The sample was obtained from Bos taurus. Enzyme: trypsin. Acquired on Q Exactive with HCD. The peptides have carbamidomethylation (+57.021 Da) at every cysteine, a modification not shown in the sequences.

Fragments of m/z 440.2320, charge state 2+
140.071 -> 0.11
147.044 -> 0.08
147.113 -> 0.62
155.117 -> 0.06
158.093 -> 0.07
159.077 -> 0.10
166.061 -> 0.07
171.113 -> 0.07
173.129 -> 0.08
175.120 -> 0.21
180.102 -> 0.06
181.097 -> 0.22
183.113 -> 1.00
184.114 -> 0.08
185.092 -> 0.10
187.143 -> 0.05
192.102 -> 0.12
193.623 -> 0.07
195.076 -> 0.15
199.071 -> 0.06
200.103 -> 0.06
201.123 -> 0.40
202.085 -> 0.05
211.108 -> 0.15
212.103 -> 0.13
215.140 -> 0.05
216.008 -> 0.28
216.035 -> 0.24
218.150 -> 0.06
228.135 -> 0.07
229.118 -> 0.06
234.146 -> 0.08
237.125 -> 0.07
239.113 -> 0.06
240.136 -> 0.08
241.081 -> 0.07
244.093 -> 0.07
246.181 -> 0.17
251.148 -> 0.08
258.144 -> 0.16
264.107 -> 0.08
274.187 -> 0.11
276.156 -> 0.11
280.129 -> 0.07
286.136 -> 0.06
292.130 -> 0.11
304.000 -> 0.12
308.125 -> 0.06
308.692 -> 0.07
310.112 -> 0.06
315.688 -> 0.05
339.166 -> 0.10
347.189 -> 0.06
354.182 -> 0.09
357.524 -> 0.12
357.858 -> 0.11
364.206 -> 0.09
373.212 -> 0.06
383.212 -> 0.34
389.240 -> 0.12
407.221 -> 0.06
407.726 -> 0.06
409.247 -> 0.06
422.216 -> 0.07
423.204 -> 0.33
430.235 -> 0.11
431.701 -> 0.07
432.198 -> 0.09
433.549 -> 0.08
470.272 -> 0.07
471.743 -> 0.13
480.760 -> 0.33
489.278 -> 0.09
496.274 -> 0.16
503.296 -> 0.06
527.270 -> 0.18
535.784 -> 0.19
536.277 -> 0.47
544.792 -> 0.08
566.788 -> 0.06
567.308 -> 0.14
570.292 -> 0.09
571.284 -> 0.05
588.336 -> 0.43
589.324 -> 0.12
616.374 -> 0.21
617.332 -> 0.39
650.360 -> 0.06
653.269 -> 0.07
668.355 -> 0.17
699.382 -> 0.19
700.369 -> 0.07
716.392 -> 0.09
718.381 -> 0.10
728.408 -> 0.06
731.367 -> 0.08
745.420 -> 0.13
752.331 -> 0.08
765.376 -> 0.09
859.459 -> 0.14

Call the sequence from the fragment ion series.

Precursor m/z = 440.2320, charge = 2+, neutral mass = 878.449 Da.

y series (read from the C-terminus; start 19.018, water plus a proton):
y1 147.113: +128.095 = K
y2 246.181: +99.068 = V
y3 409.247: +163.066 = Y
y4 496.274: +87.027 = S
y5 567.308: +71.034 = A
y6 668.355: +101.047 = T
Delta (MH+ - last y): 211.10 = a mass that would fit N + P

Sequence with mass gaps: [211.10 Da]TASYVK.

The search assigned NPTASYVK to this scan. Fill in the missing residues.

- NP: calculated 211.096, observed 211.10
Peptide mass: 878.450 Da (calculated).

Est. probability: 99%
Explained peaks:
147.113 y1
383.212 y7^2
668.355 y6
246.181 y2
496.274 y4
195.076 b2-NH3
567.308 y5
212.103 b2
409.247 y3
650.360 y6-H2O